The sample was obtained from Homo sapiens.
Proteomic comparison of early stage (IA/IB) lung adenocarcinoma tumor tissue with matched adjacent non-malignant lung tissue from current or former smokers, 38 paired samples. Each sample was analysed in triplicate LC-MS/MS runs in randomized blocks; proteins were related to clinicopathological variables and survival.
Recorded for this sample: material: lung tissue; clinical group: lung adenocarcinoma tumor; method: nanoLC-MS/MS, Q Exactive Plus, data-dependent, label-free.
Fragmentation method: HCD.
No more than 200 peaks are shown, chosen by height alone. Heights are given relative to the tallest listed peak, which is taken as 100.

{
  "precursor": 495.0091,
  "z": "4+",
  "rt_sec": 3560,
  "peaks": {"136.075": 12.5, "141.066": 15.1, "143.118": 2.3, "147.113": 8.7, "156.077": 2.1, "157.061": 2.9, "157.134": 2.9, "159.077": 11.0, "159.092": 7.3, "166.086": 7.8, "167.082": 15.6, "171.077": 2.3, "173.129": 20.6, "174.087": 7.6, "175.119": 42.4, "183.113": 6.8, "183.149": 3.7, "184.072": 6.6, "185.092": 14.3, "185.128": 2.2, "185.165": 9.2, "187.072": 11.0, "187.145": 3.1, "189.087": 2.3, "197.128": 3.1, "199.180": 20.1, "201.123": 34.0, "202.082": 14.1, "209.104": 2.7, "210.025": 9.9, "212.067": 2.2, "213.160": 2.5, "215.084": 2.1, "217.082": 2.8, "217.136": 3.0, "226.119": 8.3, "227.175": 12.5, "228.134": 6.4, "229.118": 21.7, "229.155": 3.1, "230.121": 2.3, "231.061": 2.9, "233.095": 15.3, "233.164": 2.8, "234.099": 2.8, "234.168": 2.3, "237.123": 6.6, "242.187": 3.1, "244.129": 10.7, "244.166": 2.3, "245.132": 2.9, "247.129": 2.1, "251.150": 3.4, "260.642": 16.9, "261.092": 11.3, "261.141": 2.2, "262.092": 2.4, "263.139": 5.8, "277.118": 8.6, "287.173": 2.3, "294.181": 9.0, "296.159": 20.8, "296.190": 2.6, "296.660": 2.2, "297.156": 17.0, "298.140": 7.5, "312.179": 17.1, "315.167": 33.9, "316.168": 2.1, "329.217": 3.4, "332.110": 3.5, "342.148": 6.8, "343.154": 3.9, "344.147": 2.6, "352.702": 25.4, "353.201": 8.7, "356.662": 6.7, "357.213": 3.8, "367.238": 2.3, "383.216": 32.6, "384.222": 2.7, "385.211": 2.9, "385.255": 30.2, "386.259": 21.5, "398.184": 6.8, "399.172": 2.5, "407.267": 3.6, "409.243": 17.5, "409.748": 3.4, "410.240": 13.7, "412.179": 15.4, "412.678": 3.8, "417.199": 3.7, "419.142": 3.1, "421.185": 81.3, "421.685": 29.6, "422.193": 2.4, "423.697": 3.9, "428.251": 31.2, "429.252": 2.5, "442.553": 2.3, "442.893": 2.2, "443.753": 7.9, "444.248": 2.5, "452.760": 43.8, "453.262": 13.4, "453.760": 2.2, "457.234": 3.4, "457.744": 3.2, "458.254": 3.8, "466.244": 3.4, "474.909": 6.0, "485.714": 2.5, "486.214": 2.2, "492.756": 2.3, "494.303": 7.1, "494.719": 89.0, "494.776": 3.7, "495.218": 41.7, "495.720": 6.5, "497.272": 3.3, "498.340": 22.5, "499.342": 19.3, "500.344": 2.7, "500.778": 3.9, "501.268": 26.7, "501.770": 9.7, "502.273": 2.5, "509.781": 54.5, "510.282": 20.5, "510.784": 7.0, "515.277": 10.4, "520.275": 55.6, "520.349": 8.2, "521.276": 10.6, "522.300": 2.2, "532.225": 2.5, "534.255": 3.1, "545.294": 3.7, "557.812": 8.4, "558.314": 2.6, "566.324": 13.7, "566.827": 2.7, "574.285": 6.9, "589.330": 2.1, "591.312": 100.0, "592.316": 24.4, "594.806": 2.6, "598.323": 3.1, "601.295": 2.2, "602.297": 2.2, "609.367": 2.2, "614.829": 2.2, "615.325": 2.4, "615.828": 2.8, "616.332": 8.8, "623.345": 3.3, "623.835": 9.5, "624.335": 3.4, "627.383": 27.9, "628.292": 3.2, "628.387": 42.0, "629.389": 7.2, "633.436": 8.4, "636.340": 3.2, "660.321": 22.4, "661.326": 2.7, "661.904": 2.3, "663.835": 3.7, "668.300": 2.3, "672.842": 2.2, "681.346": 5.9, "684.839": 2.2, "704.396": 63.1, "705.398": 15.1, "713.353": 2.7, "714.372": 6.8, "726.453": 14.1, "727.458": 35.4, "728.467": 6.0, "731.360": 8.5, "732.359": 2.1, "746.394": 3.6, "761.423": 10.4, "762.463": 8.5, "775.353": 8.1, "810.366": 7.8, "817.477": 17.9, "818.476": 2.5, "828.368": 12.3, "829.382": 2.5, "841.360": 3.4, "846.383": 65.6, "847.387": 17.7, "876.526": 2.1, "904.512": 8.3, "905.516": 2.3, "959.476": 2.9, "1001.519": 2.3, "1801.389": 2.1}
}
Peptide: ADKLSTDDLNSLIAHAHR
Posterior probability: 99%
Next best: none
Theoretical neutral mass: 1976.0076 Da; Error: -0.1 ppm; Intensity explained: 56%; Cleavages seen: 15 of 17; Protein match: MICOS complex subunit MIC60 (IMMT, Q16891); Position in protein: 393-410; Neutral mass: 1976.007 Da; Residues the ladder does not order: A1-D2, S5-T6
Ion assignments: 157.134: int IA-CO, 159.077: a2, 171.077: int ST-H2O, 173.129: int LS-CO, 174.087: int NS-CO, 175.119: y1, 183.113: int LS-H2O, 184.072: int NS-H2O, 185.128: int IA, 187.072: b2, 189.087: int ST, 199.180: int LI-CO, 201.123: int LS, 202.082: int NS, 209.104: int AH, 217.082: int TD, 227.175: int LI, 228.134: int LN, 229.118: int DL, 230.121: int DL M+1, 231.061: int DD, 242.187: int KL, 244.129: int DK, 245.132: int DK M+1, 260.642: y4 2+, 261.141: y4 2+ M+1, 287.173: a3, 296.159: y5 2+, 296.660: y5 2+ M+1, 297.156: b3-H2O, 298.140: b3-NH3, 312.179: y2, 315.167: b3, 316.168: b3 M+1, 329.217: int KLS, 332.110: int TDD, 344.147: int DDL, 352.702: y6 2+, 353.201: y6 2+ M+1, 357.213: int DKL, 383.216: y3, 384.222: y3 M+1, 409.243: y7 2+, 409.748: y7 2+ M+1, 410.240: b4-H2O, 417.199: int LSTD, 419.142: int STDD, 423.697: b8 2+, 428.251: b4, 429.252: b4 M+1, 443.753: y8-H2O 2+, 444.248: y8-NH3 2+, 452.760: y8 2+, 453.262: y8 2+ M+1, 453.760: y8 2+ M+2, 497.272: b5-H2O, 500.778: y9-H2O 2+, 501.268: y9-NH3 2+, 501.770: y9-NH3 2+ M+1, 502.273: y9-NH3 2+ M+2, 509.781: y9 2+, 510.282: y9 2+ M+1, 510.784: y9 2+ M+2, 520.275: y4, 521.276: y4 M+1, 557.812: y10-NH3 2+, 558.314: y10-NH3 2+ M+1, 566.324: y10 2+, 566.827: y10 2+ M+1, 574.285: y5-NH3, 591.312: y5, 592.316: y5 M+1, 598.323: b6-H2O, 614.829: y11-H2O 2+, 615.325: y11-NH3 2+, 615.828: y11-NH3 2+ M+1, 616.332: b6, 623.835: y11 2+, 624.335: y11 2+ M+1, 672.842: y12-NH3 2+, 681.346: y12 2+, 704.396: y6, 705.398: y6 M+1, 713.353: b7-H2O, 731.360: b7, 732.359: b7 M+1, 817.477: y7, 818.476: y7 M+1, 828.368: b8-H2O, 846.383: b8, 847.387: b8 M+1, 904.512: y8, 905.516: y8 M+1, 959.476: b9